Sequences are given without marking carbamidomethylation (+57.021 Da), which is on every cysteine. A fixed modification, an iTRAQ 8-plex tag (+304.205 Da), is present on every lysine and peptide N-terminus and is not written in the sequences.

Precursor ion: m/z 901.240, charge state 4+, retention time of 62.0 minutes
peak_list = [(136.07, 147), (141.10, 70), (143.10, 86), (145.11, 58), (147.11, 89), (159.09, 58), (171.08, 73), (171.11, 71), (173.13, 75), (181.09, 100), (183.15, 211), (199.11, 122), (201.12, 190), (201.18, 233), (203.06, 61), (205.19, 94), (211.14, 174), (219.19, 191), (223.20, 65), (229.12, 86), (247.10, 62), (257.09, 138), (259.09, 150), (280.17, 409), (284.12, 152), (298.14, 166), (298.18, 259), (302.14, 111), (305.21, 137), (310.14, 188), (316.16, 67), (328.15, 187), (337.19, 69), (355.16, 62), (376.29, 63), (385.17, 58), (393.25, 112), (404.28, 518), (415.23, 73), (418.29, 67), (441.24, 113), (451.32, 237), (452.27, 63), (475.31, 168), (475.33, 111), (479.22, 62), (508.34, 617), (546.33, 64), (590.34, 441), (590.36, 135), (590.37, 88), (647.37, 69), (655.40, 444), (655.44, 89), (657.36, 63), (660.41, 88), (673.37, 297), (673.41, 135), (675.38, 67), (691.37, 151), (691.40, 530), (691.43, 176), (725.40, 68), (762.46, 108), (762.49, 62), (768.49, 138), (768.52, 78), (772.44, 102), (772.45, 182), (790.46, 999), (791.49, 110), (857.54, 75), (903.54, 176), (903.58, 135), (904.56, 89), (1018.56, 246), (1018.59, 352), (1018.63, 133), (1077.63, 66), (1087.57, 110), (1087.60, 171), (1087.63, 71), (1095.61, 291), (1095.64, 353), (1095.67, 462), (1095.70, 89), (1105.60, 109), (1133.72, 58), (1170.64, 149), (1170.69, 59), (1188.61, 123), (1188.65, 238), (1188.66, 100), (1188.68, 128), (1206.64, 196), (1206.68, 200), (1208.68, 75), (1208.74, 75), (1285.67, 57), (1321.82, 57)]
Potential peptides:
* VADTVLDSTPLSIYTVDSVLLPTELFGK, secure, 99%
Molecular formula: C151[13C]14H269N35[15N]2O51 | Calculated mass: 3601.0004 Da | Cleavages seen: 16 of 27 | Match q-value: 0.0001 | Measured neutral mass: 3600.931 Da | Stretches of unproven order: P10-V19, P22-E24
Explained peaks:
m/z 136.07: Y immonium
m/z 171.11: TP-28 internal
m/z 173.13: TV-28 internal
m/z 183.15: PL-28 internal
m/z 199.11: TP internal
m/z 201.12: TV internal
m/z 203.06: DS internal
m/z 211.14: PL internal
m/z 229.12: LD internal
m/z 280.17: PLS-18 internal
m/z 284.12: VDS-18 internal
m/z 298.18: PLS internal
m/z 302.14: VDS internal
m/z 305.21: cleaved tag
m/z 310.14: PTE-18 internal
m/z 328.15: PTE internal
m/z 376.29: a1
m/z 404.28: b1
m/z 451.32: y1
m/z 475.31: b2
m/z 508.34: y2
m/z 590.34: b3
m/z 655.40: y3
m/z 673.37: b4-18
m/z 691.40: b4
m/z 762.46: a5
m/z 768.49: y4
m/z 772.45: b5-18
m/z 790.46: b5
m/z 903.54: b6
m/z 1018.59: b7
m/z 1077.63: y7-18
m/z 1087.60: b8-18
m/z 1095.64: y7
m/z 1105.60: b8
m/z 1188.65: b9-18
m/z 1206.64: b9
m/z 1208.74: y8
m/z 1285.67: b10-18
m/z 1321.82: y9

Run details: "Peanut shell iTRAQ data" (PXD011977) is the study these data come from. Sample origin: Arachis hypogaea. Sample details: run type: fraction series; material: shell; extract: high-pH reversed-phase peptide fraction; itraq channels: mixed treatment conditions. Proteins were subjected to digestion with trypsin. These spectra were measured on TripleTOF 5600.